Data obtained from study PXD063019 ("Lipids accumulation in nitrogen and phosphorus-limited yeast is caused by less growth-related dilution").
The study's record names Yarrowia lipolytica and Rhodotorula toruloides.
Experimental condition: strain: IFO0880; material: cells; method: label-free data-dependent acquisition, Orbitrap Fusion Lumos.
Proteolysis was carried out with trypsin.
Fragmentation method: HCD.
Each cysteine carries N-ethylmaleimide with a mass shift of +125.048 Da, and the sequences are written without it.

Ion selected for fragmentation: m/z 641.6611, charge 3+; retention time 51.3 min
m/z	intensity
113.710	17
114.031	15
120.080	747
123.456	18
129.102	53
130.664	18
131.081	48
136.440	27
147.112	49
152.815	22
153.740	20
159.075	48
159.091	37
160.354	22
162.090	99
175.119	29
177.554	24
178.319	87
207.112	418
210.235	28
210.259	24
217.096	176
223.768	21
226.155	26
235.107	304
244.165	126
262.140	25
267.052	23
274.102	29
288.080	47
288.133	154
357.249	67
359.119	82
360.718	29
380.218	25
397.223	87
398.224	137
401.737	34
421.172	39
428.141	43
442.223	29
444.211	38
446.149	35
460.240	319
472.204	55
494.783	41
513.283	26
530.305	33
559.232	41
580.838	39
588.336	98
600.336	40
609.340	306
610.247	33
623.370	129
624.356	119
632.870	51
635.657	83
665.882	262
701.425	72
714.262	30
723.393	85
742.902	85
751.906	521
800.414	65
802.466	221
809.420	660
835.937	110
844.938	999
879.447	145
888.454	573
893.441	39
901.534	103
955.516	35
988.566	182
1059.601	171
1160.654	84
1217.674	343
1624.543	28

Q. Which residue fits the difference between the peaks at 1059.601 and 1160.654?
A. That is a gap of 101.053, so it matches threonine (T) (residue mass 101.048).

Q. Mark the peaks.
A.
* 120.08 = immonium F
* 129.10 = y1-H2O
* 131.08 = SA-CO internal
* 147.11 = y1
* 159.08 = SA internal
* 207.11 = a2
* 217.10 = b2-H2O
* 226.16 = KP internal
* 235.11 = b2
* 262.14 = y2
* 274.10 = SAD internal
* 288.08 = DGD internal
* 288.13 = b3-H2O
* 359.12 = ADGD internal
* 401.74 = y7(2+)
* 421.17 = b4
* 460.24 = y4
* 494.78 = y9(2+)
* 530.31 = y10(2+)
* 588.34 = y5
* 600.34 = y12-H2O(2+)
* 609.34 = y12(2+)
* 635.66 = precursor-H2O(3+)
* 665.88 = y13(2+)
* 701.43 = y6
* 723.39 = y14(2+)
* 742.90 = y15-H2O(2+)
* 751.91 = y15(2+)
* 800.41 = y16-H2O(2+)
* 802.47 = y7
* 809.42 = y16(2+)
* 835.94 = y17-H2O(2+)
* 844.94 = y17(2+)
* 879.45 = y18-H2O(2+)
* 888.45 = y18(2+)
* 901.53 = y8
* 988.57 = y9
* 1059.60 = y10
* 1160.65 = y11
* 1217.67 = y12

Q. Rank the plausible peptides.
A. FSADGDIGTASVTLKPTDK (0.99)